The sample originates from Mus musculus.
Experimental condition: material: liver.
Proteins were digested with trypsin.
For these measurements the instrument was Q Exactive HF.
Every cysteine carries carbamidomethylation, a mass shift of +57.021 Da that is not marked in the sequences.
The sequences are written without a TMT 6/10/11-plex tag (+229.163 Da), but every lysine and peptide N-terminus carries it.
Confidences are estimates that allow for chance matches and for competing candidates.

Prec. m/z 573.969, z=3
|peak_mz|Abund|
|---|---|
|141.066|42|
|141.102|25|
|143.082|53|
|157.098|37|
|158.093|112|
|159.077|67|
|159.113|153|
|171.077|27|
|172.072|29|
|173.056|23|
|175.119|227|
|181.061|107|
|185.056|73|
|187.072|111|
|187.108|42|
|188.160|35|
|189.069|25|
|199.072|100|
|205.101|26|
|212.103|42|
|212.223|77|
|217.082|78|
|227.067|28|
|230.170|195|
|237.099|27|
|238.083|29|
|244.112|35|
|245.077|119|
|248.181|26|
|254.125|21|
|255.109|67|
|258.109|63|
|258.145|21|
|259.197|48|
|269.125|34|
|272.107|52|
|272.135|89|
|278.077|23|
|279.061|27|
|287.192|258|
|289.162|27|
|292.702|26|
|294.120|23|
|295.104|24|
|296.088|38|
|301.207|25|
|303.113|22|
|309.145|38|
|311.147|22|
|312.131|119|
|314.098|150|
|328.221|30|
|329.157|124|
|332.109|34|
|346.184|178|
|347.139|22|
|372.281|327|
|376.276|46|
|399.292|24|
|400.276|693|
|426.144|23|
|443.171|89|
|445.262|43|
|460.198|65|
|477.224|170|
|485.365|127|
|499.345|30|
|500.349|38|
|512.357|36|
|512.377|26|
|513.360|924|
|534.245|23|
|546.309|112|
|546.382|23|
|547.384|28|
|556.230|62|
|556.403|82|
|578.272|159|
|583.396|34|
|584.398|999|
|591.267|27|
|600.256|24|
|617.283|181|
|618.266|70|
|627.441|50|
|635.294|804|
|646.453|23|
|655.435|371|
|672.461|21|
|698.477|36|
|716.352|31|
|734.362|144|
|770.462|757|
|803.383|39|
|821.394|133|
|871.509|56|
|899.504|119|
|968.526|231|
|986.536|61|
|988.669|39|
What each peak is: 175.119 -> y1, 289.162 -> y2, 346.184 -> y3, 477.224 -> y4, 578.272 -> y5, 635.294 -> y6, 734.362 -> y7, 821.394 -> y8, 287.192 -> b1, 400.276 -> b2, 513.360 -> b3, 584.398 -> b4, 655.435 -> b5, 770.462 -> b6, 899.504 -> b7, 986.536 -> b8, 158.093 -> y1-NH3, 272.135 -> y2-NH3, 329.157 -> y3-NH3, 460.198 -> y4-NH3, 617.283 -> y6-H2O, 618.266 -> y6-NH3, 309.145 -> y6-H2O^2, 716.352 -> y7-H2O, 803.383 -> y8-H2O, 968.526 -> b8-H2O, 259.197 -> a1, 372.281 -> a2, 485.365 -> a3, 556.403 -> a4, 627.441 -> a5, 871.509 -> a7, 141.066 -> int GT-H2O, 143.082 -> int AA, 157.098 -> int VG, 159.077 -> int GT, 159.113 -> int SV-CO, 172.072 -> int GN, 187.072 -> int AD, 187.108 -> int SV, 189.069 -> int MG, 199.072 -> int ES-H2O, 217.082 -> int ES, 227.067 -> int DE-H2O, 245.077 -> int DE, 258.109 -> int AAD, 258.145 -> int VGT, 303.113 -> int MGN, 314.098 -> int DES-H2O, 332.109 -> int DES, 347.139 -> int GTMG, 230.170 -> cleaved tag
Possible peptides:
1. GILAADESVGTMGNR (prob. 99%)
Mods: only the fixed ones
Elemental formula: C68[13C]4H123N20[15N]O25S
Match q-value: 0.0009
Source protein: Fructose-bisphosphate aldolase B (Aldob, Q91Y97)
Protein's organism: Mus musculus
Neutral mass: 1718.885 Da
Residues the ladder does not order: none